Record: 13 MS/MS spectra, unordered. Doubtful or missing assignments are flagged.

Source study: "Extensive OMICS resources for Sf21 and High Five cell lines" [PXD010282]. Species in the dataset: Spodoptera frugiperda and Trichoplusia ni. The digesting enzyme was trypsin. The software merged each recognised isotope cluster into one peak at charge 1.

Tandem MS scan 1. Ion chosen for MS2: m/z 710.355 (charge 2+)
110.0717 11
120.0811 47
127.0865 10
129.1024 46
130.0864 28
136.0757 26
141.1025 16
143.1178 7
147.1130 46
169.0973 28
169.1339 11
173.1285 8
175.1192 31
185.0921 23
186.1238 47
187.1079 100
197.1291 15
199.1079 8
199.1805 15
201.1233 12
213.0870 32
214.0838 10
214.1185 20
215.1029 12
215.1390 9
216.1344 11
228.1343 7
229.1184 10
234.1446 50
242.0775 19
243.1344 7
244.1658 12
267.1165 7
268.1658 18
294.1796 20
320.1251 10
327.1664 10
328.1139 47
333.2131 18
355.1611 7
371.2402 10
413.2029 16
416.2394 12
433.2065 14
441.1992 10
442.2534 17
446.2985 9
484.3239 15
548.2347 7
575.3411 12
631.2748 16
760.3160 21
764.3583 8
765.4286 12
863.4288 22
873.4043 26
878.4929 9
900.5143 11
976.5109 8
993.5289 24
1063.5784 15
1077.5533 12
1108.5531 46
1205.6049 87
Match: DVPDDIW[+3.9949]ELVSK [90%]
Modifications: oxidation to kynurenine on W7 | Observed mass: 1418.695 Da
Identified fragments: 129.1024 is y1-H2O, 130.0864 is y1-NH3, 147.1130 is y1, 187.1079 is a2, 215.1029 is b2, 216.1344 is y2-H2O, 234.1446 is y2, 328.1139 is internal PDD, 333.2131 is y3, 433.2065 is internal IW[+3.9949]E, 441.1992 is internal PDDI, 446.2985 is y4, 548.2347 is internal DIW[+3.9949]E, 575.3411 is y5, 631.2748 is internal PDDIW[+3.9949], 760.3160 is internal PDDIW[+3.9949]E, 878.4929 is y7, 993.5289 is y8, 1108.5531 is y9, 1205.6049 is y10

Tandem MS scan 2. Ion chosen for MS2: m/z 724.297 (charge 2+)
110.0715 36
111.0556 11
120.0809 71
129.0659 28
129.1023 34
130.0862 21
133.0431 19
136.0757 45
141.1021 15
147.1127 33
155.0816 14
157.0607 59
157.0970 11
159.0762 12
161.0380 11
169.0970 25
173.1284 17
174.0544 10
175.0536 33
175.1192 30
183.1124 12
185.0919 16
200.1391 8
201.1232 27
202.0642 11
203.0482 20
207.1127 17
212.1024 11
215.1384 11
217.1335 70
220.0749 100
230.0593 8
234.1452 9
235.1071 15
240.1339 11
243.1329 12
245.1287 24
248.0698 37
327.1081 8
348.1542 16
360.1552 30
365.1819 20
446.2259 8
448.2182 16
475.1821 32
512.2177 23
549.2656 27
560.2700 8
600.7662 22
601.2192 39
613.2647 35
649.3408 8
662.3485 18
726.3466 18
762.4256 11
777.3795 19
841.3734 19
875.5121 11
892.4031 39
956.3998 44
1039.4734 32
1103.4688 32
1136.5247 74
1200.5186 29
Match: C[+57.0215]SPFDDLTM[+15.9949]W[+31.9898]K [90%]
Modifications: carbamidomethylation on C1, oxidation on M9 and dioxidation on W10 | Observed mass: 1446.579 Da
Identified fragments: 120.0809 is imm(F), 129.1023 is y1-H2O, 130.0862 is y1-NH3, 133.0431 is a1, 147.1127 is y1, 220.0749 is a2, 230.0593 is b2-H2O, 248.0698 is b2, 327.1081 is b3-H2O, 348.1542 is y2-NH3, 360.1552 is internal PFD, 365.1819 is y2, 448.2182 is y3-CH4SO, 475.1821 is internal PFDD, 512.2177 is y3, 549.2656 is y4-CH4SO, 600.7662 is y9²⁺, 613.2647 is y4, 662.3485 is y5-CH4SO, 726.3466 is y5, 777.3795 is y6-CH4SO, 841.3734 is y6, 892.4031 is y7-CH4SO, 956.3998 is y7, 1039.4734 is y8-CH4SO, 1103.4688 is y8, 1136.5247 is y9-CH4SO, 1200.5186 is y9

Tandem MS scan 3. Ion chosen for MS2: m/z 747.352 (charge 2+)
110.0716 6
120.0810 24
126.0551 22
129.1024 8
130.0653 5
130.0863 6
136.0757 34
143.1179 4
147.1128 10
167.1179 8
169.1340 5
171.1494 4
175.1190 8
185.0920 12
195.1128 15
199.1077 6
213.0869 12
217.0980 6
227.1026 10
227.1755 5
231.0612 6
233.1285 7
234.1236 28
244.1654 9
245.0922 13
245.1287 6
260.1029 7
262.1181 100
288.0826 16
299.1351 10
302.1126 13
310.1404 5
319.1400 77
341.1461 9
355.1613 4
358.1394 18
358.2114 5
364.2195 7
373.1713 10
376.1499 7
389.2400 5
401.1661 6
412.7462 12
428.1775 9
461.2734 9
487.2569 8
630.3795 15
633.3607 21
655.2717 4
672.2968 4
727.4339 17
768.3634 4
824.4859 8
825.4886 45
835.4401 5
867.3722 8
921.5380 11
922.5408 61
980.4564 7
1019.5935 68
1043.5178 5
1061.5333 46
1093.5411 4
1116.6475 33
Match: N[+0.9840]DGLLIYEDDTPK [80%]
Observed mass: 1492.689 Da
Identified fragments: 129.1024 is y1-H2O, 130.0863 is y1-NH3, 136.0757 is imm(Y), 147.1128 is y1, 231.0612 is b2, 244.1654 is y2, 288.0826 is b3, 373.1713 is a4, 401.1661 is b4, 867.3722 is y7, 980.4564 is y8, 1093.5411 is y9

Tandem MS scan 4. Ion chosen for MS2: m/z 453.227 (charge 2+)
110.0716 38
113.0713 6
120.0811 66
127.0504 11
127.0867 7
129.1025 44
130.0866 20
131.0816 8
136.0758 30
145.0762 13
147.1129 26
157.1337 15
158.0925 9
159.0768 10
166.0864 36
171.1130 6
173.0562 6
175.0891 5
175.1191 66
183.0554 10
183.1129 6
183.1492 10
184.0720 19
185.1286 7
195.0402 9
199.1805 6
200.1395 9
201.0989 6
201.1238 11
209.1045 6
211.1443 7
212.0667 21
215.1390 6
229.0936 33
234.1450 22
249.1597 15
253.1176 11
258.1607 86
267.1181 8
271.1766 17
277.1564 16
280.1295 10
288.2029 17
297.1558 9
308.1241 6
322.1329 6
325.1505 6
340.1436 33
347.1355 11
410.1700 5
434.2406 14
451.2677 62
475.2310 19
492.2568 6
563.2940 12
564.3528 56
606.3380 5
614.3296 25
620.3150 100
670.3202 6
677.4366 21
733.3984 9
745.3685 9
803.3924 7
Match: GDIGAW[+31.9898]VR [90%]
Modifications: dioxidation on W6 | Observed mass: 904.439 Da
Identified fragments: 158.0925 is y1-NH3, 173.0562 is b2, 175.1191 is y1, 325.1505 is b4-H2O, 475.2310 is y3-NH3, 492.2568 is y3, 563.2940 is y4, 620.3150 is y5, 733.3984 is y6

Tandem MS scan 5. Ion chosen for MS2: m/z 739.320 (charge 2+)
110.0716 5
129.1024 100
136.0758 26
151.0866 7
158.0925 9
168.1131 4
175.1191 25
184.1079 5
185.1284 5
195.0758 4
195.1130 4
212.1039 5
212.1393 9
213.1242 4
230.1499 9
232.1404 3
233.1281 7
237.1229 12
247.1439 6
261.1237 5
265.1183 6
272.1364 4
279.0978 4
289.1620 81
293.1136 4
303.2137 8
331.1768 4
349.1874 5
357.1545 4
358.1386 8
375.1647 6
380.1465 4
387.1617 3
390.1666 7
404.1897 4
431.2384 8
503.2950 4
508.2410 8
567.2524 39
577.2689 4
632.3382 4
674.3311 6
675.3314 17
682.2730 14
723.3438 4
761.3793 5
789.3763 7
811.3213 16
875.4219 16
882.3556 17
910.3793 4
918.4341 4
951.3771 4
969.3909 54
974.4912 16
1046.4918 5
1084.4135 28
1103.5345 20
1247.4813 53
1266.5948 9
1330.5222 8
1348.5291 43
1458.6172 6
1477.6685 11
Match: KTYDSAEDYN[+0.9840]GGR isolated at M+1 [90%]
Modifications: deamidation on N10 | Observed mass: 1476.625 Da (M+1 peak)
Identified fragments: 136.0758 is imm(Y), 158.0925 is y1-NH3, 175.1191 is y1, 212.1393 is b2-H2O, 213.1242 is b2-NH3, 230.1499 is b2, 232.1404 is y2, 237.1229 is internal TY-CO, 265.1183 is internal TY, 272.1364 is y3-NH3, 279.0978 is internal YD, 289.1620 is y3, 380.1465 is internal TYD, 387.1617 is y4-NH3, 404.1897 is y4, 508.2410 is b4, 567.2524 is y5, 682.2730 is y6, 811.3213 is y7, 882.3556 is y8, 910.3793 is b8, 951.3771 is y9-H2O, 969.3909 is y9, 1084.4135 is y10, 1247.4813 is y11, 1330.5222 is y12-H2O, 1348.5291 is y12

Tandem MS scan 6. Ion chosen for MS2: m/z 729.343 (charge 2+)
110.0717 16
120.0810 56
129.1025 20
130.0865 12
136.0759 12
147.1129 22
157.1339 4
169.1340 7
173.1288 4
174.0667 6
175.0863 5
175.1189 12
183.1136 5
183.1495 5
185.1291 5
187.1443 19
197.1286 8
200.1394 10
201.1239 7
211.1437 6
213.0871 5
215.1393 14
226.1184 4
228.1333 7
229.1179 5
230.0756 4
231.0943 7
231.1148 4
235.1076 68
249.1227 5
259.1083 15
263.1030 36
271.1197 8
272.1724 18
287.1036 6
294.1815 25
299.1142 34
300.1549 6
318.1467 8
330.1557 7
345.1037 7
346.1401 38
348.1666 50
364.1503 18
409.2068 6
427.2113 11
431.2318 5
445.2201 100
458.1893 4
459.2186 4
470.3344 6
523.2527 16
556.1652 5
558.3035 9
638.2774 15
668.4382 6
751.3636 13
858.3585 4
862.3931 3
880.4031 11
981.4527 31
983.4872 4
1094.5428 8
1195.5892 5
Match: DFTLTEIN[+0.9840]NDFK [98%]
Modifications: deamidation on N8 | Observed mass: 1456.671 Da
Identified fragments: 120.0810 is imm(F), 129.1025 is y1-H2O, 130.0865 is y1-NH3, 147.1129 is y1, 187.1443 is internal TL-CO, 197.1286 is internal TL-H2O, 201.1239 is internal IN[+0.9840]-CO, 215.1393 is internal TL, 229.1179 is internal IN[+0.9840], 230.0756 is internal N[+0.9840]N, 231.1148 is internal FT-H2O, 235.1076 is a2, 249.1227 is internal FT, 263.1030 is b2, 294.1815 is y2, 345.1037 is internal N[+0.9840]ND, 346.1401 is b3-H2O, 364.1503 is b3, 409.2068 is y3, 458.1893 is internal IN[+0.9840]ND, 459.2186 is b4-H2O, 523.2527 is y4, 638.2774 is y5, 751.3636 is y6, 862.3931 is y7-H2O, 880.4031 is y7, 981.4527 is y8, 1094.5428 is y9, 1195.5892 is y10

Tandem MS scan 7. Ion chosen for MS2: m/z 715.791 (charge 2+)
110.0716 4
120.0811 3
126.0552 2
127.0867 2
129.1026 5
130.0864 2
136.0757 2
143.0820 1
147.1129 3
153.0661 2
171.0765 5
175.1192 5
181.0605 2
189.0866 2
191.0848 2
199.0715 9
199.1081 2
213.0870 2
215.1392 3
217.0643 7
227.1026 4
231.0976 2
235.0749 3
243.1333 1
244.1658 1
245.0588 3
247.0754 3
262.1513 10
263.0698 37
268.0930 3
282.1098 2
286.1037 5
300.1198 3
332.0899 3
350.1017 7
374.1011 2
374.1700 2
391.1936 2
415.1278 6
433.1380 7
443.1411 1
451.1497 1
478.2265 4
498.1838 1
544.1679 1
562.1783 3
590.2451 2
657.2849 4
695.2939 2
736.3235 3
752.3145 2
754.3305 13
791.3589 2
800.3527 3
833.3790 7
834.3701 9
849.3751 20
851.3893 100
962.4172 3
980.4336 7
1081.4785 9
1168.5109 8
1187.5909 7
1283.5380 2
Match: M[+15.9949]DSTEPP[+15.9949]YSESR [55%]
Observed mass: 1429.567 Da
Identified fragments: 136.0757 is imm(Y), 171.0765 is internal ST-H2O, 175.1192 is y1, 189.0866 is internal ST, 199.0715 is b2-CH4SO, 199.1081 is internal EP-CO, 213.0870 is internal TE-H2O, 227.1026 is internal EP, 231.0976 is internal TE, 235.0749 is a2, 245.0588 is b2-H2O, 262.1513 is y2, 263.0698 is b2, 286.1037 is b3-CH4SO, 332.0899 is b3-H2O, 350.1017 is b3, 374.1700 is y3-NH3, 391.1936 is y3, 433.1380 is b4-H2O, 451.1497 is b4, 478.2265 is y4, 562.1783 is b5-H2O, 590.2451 is internal PP[+15.9949]YSE, 736.3235 is y6-H2O, 754.3305 is y6, 833.3790 is y7-H2O, 834.3701 is y7-NH3, 851.3893 is y7, 962.4172 is y8-H2O, 980.4336 is y8, 1081.4785 is y9, 1168.5109 is y10, 1283.5380 is y11

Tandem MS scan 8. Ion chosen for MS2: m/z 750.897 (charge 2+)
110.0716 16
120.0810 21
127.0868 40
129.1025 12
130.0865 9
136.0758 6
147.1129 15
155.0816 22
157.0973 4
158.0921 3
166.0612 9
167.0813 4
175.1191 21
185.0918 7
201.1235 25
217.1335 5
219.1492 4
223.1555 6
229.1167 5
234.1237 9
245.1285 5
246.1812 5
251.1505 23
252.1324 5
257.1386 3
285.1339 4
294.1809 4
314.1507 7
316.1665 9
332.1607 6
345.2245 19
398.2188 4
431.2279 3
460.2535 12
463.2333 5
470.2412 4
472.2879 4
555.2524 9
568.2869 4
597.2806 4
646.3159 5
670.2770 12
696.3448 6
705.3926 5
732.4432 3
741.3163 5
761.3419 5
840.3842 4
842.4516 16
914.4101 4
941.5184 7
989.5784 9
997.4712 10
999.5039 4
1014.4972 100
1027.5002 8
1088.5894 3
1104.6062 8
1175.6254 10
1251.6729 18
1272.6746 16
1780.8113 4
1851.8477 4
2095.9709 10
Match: DLPSFVHW[+31.9898]AGLVK [85%]
Modifications: dioxidation on W8 | Observed mass: 1499.779 Da
Identified fragments: 110.0716 is imm(H), 120.0810 is imm(F), 129.1025 is y1-H2O, 130.0865 is y1-NH3, 147.1129 is y1, 201.1235 is a2, 229.1167 is b2, 246.1812 is y2, 314.1507 is internal PSF-H2O, 332.1607 is internal PSF, 431.2279 is internal PSFV, 568.2869 is internal PSFVH, 705.3926 is y6, 842.4516 is y7, 941.5184 is y8, 1088.5894 is y9, 1175.6254 is y10, 1272.6746 is y11

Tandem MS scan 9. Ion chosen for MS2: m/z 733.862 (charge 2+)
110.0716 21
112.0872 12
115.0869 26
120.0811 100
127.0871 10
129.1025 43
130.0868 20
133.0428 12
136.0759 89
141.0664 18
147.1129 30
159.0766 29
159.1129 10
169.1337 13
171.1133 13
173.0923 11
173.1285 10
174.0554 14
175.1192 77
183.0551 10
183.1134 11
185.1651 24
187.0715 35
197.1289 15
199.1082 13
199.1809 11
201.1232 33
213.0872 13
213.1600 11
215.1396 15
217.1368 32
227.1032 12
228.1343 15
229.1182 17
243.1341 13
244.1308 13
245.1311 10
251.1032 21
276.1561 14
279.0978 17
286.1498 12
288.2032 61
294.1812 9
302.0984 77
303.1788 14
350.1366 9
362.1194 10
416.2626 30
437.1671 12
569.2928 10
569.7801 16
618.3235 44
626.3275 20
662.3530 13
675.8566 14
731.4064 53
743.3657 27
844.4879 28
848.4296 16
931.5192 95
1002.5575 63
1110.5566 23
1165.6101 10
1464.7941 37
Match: N[+0.9840]ADYASLLSDIQR [98%]
Modifications: deamidation on N1 | Observed mass: 1465.709 Da
Identified fragments: 112.0872 is imm(R-NH3), 136.0759 is imm(Y), 159.0766 is a2, 173.1285 is internal SL-CO, 175.1192 is y1, 183.1134 is internal SL-H2O, 187.0715 is b2, 201.1232 is internal SL, 229.1182 is internal DI, 251.1032 is internal DY-CO, 279.0978 is internal DY, 286.1498 is y2-NH3, 302.0984 is b3, 303.1788 is y2, 350.1366 is internal ADY, 416.2626 is y3, 437.1671 is internal DYAS, 618.3235 is y5, 731.4064 is y6, 844.4879 is y7, 931.5192 is y8, 1002.5575 is y9, 1165.6101 is y10

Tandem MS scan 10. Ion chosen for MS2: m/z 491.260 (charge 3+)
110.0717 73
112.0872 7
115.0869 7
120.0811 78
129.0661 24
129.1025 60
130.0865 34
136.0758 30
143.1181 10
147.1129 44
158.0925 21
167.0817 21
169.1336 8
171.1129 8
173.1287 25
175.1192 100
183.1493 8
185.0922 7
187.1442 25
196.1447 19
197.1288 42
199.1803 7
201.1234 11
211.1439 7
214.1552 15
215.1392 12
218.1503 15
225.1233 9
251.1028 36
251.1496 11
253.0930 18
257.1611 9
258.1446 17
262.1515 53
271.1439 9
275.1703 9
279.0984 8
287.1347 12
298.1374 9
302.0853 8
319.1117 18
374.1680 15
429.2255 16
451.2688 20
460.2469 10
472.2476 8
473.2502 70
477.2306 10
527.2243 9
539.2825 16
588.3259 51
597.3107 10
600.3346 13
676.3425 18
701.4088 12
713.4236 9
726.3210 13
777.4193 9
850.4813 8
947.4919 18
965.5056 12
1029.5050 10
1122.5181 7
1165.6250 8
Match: QITVDHLEM[+15.9949]GLAK isolated at M+1 [85%]
Modifications: oxidation on M9 | Observed mass: 1470.758 Da (M+1 peak)
Identified fragments: 110.0717 is imm(H), 129.1025 is y1-H2O, 130.0865 is y1-NH3, 147.1129 is y1, 201.1234 is y2-NH3, 214.1552 is a2, 218.1503 is y2, 225.1233 is b2-NH3, 539.2825 is b5-H2O, 600.3346 is y6-CH4SO, 676.3425 is b6-H2O, 713.4236 is y7-CH4SO, 777.4193 is y7, 850.4813 is y8-CH4SO, 965.5056 is y9-CH4SO, 1029.5050 is y9, 1122.5181 is b10-H2O, 1165.6250 is y11-CH4SO

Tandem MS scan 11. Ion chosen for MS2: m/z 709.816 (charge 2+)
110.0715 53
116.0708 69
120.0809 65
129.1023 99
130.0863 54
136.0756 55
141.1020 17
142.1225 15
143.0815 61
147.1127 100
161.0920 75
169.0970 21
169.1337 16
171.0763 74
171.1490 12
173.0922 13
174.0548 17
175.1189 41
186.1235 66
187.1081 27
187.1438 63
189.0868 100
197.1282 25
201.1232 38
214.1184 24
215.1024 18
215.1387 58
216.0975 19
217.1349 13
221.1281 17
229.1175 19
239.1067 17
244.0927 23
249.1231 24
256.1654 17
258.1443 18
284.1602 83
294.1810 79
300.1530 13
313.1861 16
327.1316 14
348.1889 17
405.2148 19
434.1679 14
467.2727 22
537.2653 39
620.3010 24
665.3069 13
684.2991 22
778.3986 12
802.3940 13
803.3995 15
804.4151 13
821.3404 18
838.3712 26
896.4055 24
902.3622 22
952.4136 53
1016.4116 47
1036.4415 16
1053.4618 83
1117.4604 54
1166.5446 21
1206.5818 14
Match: STLTNW[+31.9898]M[+15.9949]NEFK [90%]
Modifications: dioxidation on W6 and oxidation on M7 | Observed mass: 1417.617 Da
Identified fragments: 120.0809 is imm(F), 129.1023 is y1-H2O, 130.0863 is y1-NH3, 147.1127 is y1, 161.0920 is a2, 171.0763 is b2-H2O, 189.0868 is b2, 284.1602 is b3-H2O, 294.1810 is y2, 405.2148 is y3-H2O, 434.1679 is internal TNW[+31.9898], 537.2653 is y4, 620.3010 is y5-CH4SO, 684.2991 is y5, 838.3712 is y6-CH4SO, 902.3622 is y6, 952.4136 is y7-CH4SO, 1016.4116 is y7, 1053.4618 is y8-CH4SO, 1117.4604 is y8, 1166.5446 is y9-CH4SO

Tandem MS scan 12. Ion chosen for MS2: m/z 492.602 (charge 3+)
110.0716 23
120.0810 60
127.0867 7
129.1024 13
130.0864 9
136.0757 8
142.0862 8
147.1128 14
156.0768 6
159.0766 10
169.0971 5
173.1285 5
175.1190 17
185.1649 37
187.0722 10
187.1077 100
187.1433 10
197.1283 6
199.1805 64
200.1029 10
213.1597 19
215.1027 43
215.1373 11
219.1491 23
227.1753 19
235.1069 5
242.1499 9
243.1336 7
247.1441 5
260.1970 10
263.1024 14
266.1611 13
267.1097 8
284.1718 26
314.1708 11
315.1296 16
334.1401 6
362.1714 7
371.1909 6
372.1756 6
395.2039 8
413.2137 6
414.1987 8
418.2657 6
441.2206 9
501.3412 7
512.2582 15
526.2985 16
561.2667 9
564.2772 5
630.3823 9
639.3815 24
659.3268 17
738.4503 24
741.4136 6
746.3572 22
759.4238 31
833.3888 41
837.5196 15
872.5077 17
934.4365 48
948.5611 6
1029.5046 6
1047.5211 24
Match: DVVILTSSFAHER isolated at M+2 [90%]
Modifications: none | Observed mass: 1474.784 Da (M+2 peak)
Identified fragments: 110.0716 is imm(H), 120.0810 is imm(F), 175.1190 is y1, 185.1649 is internal VI-CO, 187.1077 is a2, 187.1433 is internal LT-CO, 197.1283 is internal LT-H2O, 199.1805 is internal IL-CO, 213.1597 is internal VI, 215.1027 is b2, 215.1373 is internal LT, 227.1753 is internal IL, 235.1069 is internal SF, 267.1097 is internal HE, 314.1708 is b3, 441.2206 is y3, 512.2582 is y4, 659.3268 is y5, 746.3572 is y6, 833.3888 is y7, 934.4365 is y8, 1029.5046 is y9-H2O, 1047.5211 is y9

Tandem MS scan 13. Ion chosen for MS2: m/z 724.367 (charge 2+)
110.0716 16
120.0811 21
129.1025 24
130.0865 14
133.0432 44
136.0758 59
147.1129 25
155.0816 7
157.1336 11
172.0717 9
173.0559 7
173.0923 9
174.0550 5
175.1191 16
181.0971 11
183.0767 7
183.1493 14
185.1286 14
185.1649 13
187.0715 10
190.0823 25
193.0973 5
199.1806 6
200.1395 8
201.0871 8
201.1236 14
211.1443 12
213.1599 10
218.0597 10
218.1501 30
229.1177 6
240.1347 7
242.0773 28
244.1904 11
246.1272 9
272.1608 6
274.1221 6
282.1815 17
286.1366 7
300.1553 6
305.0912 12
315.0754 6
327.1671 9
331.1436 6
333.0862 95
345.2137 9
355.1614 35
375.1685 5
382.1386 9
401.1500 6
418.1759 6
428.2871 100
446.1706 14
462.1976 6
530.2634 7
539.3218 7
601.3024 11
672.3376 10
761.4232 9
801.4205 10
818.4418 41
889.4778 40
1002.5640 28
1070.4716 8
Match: DGC[+57.0215]ILAGGFEPIAK [99%]
Modifications: carbamidomethylation on C3 | Observed mass: 1446.719 Da
Identified fragments: 120.0811 is imm(F), 129.1025 is y1-H2O, 130.0865 is y1-NH3, 133.0432 is imm(C(cam)), 147.1129 is y1, 157.1336 is internal LA-CO, 173.0559 is b2, 183.1493 is internal PI-CO, 185.1286 is internal LA, 200.1395 is y2-H2O, 201.1236 is y2-NH3, 211.1443 is internal PI, 218.0597 is internal GC[+57.0215], 218.1501 is y2, 246.1272 is internal C[+57.0215]I-CO, 274.1221 is internal C[+57.0215]I, 282.1815 is internal PIA, 305.0912 is a3, 315.0754 is b3-H2O, 331.1436 is internal GC[+57.0215]I, 333.0862 is b3, 418.1759 is a4, 428.2871 is y4, 446.1706 is b4, 539.3218 is y5-H2O, 761.4232 is y7, 801.4205 is y8-NH3, 818.4418 is y8, 889.4778 is y9, 1002.5640 is y10